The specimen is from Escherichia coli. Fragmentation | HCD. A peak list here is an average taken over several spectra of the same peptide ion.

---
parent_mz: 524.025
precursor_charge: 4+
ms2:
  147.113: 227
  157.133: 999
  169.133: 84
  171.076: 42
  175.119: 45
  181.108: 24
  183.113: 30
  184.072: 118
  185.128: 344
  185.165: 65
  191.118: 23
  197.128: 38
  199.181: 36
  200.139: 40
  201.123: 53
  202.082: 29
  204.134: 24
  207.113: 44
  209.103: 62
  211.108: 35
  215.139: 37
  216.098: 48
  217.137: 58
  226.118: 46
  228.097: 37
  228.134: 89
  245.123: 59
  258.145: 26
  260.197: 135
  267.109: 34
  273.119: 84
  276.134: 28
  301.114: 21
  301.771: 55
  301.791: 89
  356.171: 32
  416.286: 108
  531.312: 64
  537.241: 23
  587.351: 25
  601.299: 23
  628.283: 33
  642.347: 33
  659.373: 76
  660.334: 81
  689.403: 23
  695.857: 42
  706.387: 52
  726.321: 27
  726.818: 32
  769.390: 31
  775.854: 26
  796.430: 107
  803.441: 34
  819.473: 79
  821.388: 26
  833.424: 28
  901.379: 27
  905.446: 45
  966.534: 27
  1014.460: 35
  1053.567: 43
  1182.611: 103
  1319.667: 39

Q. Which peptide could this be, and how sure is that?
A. AIVGSGAFAHS[Acetyl]SGIHQDGVLK
Confidence in the match: near certain

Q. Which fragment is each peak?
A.
y1 147.113
a2 157.133
internal AH-CO 181.108
internal GSG-H2O 184.072
b2 185.128
internal GSG 202.082
internal AH 209.103
internal SGA 216.098
internal SGI 258.145
y2 260.197
internal HS[Acetyl] 267.109
internal GSGA 273.119
internal GAF 276.134
internal QDG 301.114
internal FAH 356.171
y4 416.286
y5 531.312
y6-NH3 642.347
y6 659.373
y12 2+ 660.334
y13 2+ 695.857
y14 2+ 769.390
y7 796.430
y16 2+ 833.424
y18 2+ 905.446
y9 966.534
y10 1053.567
y11 1182.611
y12 1319.667

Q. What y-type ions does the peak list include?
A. y1, y2, y4, y5, y6, y7, y9, y10, y11, y12, y13, y14, y16 and y18.

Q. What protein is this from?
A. 2-isopropylmalate synthase (leuA, P09151), residues 286 to 306.

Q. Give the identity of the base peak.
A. m/z 157.133 is labelled a2, which refers to the first 2 residues (AI), charge 1+, minus CO.